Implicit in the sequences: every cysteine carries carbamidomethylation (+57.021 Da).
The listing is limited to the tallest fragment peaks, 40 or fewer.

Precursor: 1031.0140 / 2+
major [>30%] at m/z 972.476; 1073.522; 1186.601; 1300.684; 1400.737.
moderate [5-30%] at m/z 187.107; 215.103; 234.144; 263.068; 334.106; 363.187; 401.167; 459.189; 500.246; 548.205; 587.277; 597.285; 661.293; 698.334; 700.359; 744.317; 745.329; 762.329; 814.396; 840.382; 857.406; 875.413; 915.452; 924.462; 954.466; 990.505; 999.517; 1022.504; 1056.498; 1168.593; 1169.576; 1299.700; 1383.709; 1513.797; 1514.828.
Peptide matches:
#1 DVADM[+15.9949]LTLLTGTNLSHESK (prob. 99%)
Elemental formula: C86H145N23O33S; Monoisotopic mass: 2060.0096 Da; Precursor error: +1.9 ppm; Bonds covered: 15 of 18; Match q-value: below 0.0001; Source protein: Amidase domain-containing protein (SMACR_07005, A0A8S8ZT19); Organism: Sordaria macrospora; Order not shown by the fragments: D1-V2, A3-D4, S18-K19
Interpreted peaks: y2 234.144, y3 363.187, y4 500.246, y5 587.277, y6 700.359, y7 814.396, y8 915.452, y9 972.476, y10 1073.522, y11 1186.601, y12 1299.700, y13 1400.737, b2 215.103, b4 401.167, b5 548.205, b6 661.293, b7 762.329, b8 875.413, y9-H2O 954.466, y10-NH3 1056.498, y11-H2O 1168.593, y11-NH3 1169.576, y13-NH3 1383.709, b6-CH4SO 597.285, b7-CH4SO 698.334, b7-H2O 744.317, b8-H2O 857.406, a2 187.107, p-NH3²⁺ 1022.504, int DM[+15.9949] 263.068, int ADM[+15.9949] 334.106

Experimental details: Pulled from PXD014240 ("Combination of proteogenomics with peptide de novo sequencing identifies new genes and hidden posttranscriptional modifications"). Species of origin: Sordaria macrospora. The sample: strain: R19027 (wild type); genotype: wild type; genome: PRJNA391581; material: mycelium; time: 7 days; medium: BMM liquid medium; method: trypsin digestion, pH 8. Digested with trypsin.